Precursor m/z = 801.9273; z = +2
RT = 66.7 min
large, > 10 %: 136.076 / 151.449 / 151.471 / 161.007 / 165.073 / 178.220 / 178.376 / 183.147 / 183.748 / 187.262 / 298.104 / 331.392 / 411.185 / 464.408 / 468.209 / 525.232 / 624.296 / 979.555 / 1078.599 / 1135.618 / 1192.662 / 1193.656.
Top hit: (fo)-GDPLGGVISNYLLEK [40%]
Precursor neutral mass: 1601.840 Da
Peak identities: 136.076 [immonium Y], 298.104 [b3+], 411.185 [b4+], 468.209 [b5+], 525.232 [b6+], 624.296 [b7+], 979.555 [y8+], 1078.599 [y9+], 1135.618 [y10+], 1192.662 [y11+], 1193.656 [y11+ 13C]

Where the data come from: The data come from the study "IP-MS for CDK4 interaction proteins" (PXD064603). The sample analysed here came from Homo sapiens. HEK-293T cells transfected with Flag-CDK4 or Flag empty vector for 48 h, NP-40 lysis, Flag M2-agarose immunoprecipitation, SDS-PAGE, in-gel digestion; Orbitrap Fusion Lumos LC-MS/MS. The sample: strain: HEK-293T; material: cells; genotype: Flag empty vector; treatment: anti-Flag immunoprecipitation; time: 48 h after transfection; extract: Flag M2-agarose pull-down, SDS-PAGE. Protein digestion was performed with trypsin. Which instrument and fragmentation? Orbitrap Fusion Lumos and HCD.